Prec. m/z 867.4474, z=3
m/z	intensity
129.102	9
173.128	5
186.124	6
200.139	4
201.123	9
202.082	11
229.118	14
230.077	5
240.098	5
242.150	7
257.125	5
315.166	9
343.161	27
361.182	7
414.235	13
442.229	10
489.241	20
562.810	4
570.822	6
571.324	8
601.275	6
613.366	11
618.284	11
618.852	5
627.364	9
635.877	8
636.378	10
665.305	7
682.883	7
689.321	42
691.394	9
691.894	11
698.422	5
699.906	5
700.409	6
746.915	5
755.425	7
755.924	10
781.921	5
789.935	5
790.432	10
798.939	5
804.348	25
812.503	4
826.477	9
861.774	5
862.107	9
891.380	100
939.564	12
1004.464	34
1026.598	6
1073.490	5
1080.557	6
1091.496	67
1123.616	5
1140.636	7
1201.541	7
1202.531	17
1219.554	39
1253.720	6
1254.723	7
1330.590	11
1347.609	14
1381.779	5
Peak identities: 201.123 (a2), 202.082 (internal SN), 229.118 (b2), 230.077 (internal DN), 242.150 (internal QI), 257.125 (internal QQ), 315.166 (a3), 343.161 (b3), 361.182 (y3), 414.235 (a4), 442.229 (b4), 489.241 (y4), 570.822 (b10 2+), 571.324 (b10 2+ iso1), 601.275 (y11-H2O 2+), 618.284 (y5), 618.852 (b11-NH3 2+), 627.364 (b11 2+), 665.305 (y12-H2O 2+), 682.883 (b12-NH3 2+), 689.321 (y6), 691.394 (b12 2+), 691.894 (b12 2+ iso1), 698.422 (b6), 746.915 (b13-NH3 2+), 755.425 (b13 2+), 755.924 (b13 2+ iso1), 789.935 (b14-H2O 2+), 790.432 (b14-NH3 2+), 798.939 (b14 2+), 804.348 (y7), 826.477 (b7), 861.774 (prec-NH3 3+), 862.107 (prec-NH3 3+ iso1), 891.380 (y8), 939.564 (b8), 1004.464 (y9), 1026.598 (b9), 1073.490 (y10-H2O), 1091.496 (y10), 1123.616 (b10-NH3), 1140.636 (b10), 1201.541 (y11-H2O), 1202.531 (y11-NH3), 1219.554 (y11), 1253.720 (b11), 1254.723 (b11 iso1), 1330.590 (y12-NH3), 1347.609 (y12), 1381.779 (b12)
Interpretation: IDNVKKQISNLQQSISDAEQRGE (prob. 99%)
Elemental formula: C107H182N34O41
Calculated mass: 2599.3202 Da
Mass error: +0.1 ppm
Intensity explained: 89%
From protein: Keratin, type II cytoskeletal 1 (KRT1, P04264)
Species: Homo sapiens
Observed mass: 2599.320 Da
Order not shown by the fragments: I1-D2, R21-E23

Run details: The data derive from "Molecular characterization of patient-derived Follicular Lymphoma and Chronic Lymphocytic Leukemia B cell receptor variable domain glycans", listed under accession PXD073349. Organism(s): Homo sapiens. Experimental condition: material: B cell receptor immunoglobulin (gel band); isotype: IgM. Peptides were generated by digestion with Glu-C. Instrument of acquisition: Orbitrap Exploris 480.